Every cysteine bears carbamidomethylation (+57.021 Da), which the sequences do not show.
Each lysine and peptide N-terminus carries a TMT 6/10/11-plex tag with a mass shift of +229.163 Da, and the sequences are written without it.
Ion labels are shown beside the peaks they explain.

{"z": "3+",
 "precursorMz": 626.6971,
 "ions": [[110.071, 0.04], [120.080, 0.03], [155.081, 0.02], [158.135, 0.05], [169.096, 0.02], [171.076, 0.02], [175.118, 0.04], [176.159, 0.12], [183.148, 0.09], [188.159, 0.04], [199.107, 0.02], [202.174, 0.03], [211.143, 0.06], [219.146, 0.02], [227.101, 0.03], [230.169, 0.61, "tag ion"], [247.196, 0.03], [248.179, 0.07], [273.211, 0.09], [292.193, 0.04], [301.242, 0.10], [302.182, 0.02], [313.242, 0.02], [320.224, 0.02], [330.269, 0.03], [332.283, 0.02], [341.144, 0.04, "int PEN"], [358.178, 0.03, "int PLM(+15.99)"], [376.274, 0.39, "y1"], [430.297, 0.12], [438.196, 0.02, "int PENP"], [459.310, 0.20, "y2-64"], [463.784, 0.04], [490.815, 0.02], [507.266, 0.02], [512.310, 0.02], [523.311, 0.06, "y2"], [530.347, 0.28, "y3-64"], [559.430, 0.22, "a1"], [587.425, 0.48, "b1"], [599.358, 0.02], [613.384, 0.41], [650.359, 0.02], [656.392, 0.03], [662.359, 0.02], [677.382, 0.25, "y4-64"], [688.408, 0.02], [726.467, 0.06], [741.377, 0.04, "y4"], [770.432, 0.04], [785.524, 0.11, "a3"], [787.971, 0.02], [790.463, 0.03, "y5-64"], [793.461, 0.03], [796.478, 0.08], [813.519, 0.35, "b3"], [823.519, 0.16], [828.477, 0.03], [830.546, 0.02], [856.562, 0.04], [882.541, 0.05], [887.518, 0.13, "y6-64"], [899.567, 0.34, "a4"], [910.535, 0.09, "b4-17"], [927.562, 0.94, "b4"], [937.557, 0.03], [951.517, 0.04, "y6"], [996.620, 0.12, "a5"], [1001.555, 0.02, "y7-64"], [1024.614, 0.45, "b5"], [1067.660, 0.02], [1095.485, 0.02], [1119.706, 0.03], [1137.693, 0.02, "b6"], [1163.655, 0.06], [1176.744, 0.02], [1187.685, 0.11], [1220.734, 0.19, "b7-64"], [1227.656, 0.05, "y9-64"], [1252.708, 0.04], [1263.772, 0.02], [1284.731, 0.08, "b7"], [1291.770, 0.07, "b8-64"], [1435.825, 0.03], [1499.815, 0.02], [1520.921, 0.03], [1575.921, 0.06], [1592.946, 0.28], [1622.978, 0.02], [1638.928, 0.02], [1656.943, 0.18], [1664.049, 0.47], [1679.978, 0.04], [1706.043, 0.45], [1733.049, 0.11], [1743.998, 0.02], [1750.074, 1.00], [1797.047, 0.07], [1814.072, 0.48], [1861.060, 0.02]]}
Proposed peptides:
* KPENPLM(+15.99)AM(+15.99)K, probability 0.99
Modifications: oxidation on M7 and oxidation on M9
Calculated monoisotopic mass: 1877.0723 Da
Share of listed intensity explained: 49%
Cleavages seen: 8 of 9
Taxon: Nematostella vectensis
Measured neutral mass: 1877.069 Da

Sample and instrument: The sample originates from Nematostella vectensis. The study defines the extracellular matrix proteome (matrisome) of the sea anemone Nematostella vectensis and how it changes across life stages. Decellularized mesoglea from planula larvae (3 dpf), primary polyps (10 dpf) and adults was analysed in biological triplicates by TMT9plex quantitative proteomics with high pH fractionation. The sample: material: decellularized mesoglea (extracellular matrix). The sample was digested using trypsin. For these measurements the instrument was Q Exactive.